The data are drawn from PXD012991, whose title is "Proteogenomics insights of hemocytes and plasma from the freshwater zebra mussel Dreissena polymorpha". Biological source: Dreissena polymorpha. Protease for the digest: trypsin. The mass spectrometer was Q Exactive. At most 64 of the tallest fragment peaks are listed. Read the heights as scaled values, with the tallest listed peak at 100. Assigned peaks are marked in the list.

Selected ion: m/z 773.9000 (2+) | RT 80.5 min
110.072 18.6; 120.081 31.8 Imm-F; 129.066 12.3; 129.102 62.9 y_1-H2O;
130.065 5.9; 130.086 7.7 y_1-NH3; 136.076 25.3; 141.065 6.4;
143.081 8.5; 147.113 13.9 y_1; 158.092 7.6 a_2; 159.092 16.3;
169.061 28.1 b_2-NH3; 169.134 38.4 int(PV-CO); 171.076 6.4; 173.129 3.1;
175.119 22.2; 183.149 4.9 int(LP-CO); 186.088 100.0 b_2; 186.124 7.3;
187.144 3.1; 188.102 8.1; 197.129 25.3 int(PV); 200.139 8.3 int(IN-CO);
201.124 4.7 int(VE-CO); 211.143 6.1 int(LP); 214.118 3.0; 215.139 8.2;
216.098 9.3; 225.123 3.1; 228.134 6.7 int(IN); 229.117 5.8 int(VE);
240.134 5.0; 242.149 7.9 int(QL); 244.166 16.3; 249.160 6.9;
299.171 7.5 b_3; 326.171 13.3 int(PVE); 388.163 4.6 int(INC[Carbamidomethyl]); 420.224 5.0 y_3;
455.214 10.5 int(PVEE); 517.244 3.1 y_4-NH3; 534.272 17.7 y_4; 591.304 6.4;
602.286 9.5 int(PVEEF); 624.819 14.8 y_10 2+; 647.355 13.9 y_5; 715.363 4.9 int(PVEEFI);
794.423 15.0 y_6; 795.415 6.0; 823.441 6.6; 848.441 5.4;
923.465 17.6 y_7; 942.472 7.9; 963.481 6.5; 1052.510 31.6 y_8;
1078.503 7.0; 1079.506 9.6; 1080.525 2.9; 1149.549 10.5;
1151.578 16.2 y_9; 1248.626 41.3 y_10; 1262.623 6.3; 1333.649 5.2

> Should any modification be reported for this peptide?
Yes. Modification entry: carbamidomethylation on C11.

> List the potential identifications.
GQLPVEEFINC[Carbamidomethyl]LK
Confidence in the match: 99%
Other contenders: none

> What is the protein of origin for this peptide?
Glycerol-3-phosphate dehydrogenase [NAD(+)] (DPMN_078479, A0A9D4BQ97), residues 332 to 344.